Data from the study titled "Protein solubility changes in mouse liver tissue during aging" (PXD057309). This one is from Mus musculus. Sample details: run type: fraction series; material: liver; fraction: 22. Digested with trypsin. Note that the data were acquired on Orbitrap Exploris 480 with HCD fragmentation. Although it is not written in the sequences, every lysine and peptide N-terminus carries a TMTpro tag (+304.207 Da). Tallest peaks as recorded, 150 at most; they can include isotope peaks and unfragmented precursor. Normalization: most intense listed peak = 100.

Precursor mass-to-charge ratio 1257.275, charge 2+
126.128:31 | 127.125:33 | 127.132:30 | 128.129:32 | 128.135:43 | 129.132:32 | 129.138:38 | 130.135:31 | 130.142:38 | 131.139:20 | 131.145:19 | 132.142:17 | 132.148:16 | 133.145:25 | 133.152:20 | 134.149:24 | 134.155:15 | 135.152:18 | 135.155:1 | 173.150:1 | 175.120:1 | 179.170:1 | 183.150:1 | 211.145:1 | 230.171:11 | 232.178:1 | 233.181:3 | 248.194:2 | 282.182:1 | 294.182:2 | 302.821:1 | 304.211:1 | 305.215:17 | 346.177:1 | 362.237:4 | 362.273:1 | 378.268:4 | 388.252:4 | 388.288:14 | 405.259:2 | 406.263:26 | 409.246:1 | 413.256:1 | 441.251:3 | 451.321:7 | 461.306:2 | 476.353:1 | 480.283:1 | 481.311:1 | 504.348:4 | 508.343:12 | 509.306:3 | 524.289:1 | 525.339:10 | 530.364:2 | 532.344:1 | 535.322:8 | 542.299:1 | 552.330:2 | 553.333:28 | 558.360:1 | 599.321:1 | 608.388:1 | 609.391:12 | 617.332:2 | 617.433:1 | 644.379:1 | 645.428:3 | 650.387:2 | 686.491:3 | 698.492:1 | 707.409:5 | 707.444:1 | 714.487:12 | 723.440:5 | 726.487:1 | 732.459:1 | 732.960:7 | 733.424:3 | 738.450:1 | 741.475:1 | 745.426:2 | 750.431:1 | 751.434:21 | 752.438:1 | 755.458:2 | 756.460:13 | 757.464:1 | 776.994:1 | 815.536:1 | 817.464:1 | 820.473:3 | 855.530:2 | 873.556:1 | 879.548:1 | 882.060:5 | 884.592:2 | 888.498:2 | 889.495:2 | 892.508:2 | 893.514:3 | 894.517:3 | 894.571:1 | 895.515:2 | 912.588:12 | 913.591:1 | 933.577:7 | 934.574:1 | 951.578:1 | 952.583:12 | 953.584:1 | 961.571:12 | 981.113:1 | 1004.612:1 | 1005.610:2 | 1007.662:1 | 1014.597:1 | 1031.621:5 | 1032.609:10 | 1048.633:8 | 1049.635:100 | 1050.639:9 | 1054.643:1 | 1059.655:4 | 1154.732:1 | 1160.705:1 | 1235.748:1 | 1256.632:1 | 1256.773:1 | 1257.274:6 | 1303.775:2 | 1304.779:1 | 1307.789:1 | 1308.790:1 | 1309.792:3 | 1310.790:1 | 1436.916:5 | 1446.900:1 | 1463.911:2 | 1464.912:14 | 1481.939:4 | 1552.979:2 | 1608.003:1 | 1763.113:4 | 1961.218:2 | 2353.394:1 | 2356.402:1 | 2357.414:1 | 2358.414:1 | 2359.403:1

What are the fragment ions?
1049.64: y7, 128.14: reporter, 130.14: reporter, 129.14: reporter, 127.13: reporter, 129.13: reporter, 128.13: reporter, 126.13: reporter, 130.14: reporter, 127.13: reporter, 553.33: b2, 406.26: b1, 133.15: reporter, 134.15: reporter, 751.43: b4, 133.15: reporter, 131.14: reporter, 131.15: reporter, 135.15: reporter, 305.22: cleaved tag, 132.14: reporter, 132.15: reporter, 134.16: reporter, 1464.91: b8, 756.46: y4, 912.59: internal PTPIAK, 961.57: b6, 952.58: y6, 508.34: y2, 609.39: y3, 714.49: internal PIAK, 1032.61: b7, 525.34: a2, 1050.64: y7 iso1, 535.32: b2-H2O, 451.32: y1, 933.58: a6, 732.96: b8^2, 1257.27: p^2, 1436.92: a8, 723.44: a4, 882.06: y11^2, 1031.62: y7-H2O, 1481.94: y8, 1763.11: y11, 504.35: internal AK, 378.27: a1, 733.42: b4-H2O, 441.25: internal PPVF, 855.53: y5, 1552.98: y9, 650.39: b3, 294.18: internal PPV, 1961.22: y13, 1005.61: a7 iso1, 530.36: internal KP, 1004.61: a7, 542.30: internal PPVFT, 738.45: y4-H2O, 981.11: y13^2, 282.18: internal PIA, 934.57: a6 iso1, 726.49: internal KPPV, 953.58: y6 iso1, 480.28: internal PTPIA, 879.55: b11^2, 776.99: y9^2, 913.59: internal PTPIAK iso1, 346.18: internal FPT, 211.15: internal PI, 752.44: b4 iso1, 741.48: y8^2, 757.46: y4 iso1, 476.35: internal AK-CO, 599.32: internal PPVFTG, 617.43: internal IAK, 1054.64: y14^2, 1446.90: b8-H2O, 873.56: y11-NH3^2, 1014.60: b7-H2O, 409.25: internal PTPI, 135.16: reporter, 183.15: internal PI-CO

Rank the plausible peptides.
TFPTPIAKPPVFTGK
Est. probability: 0.99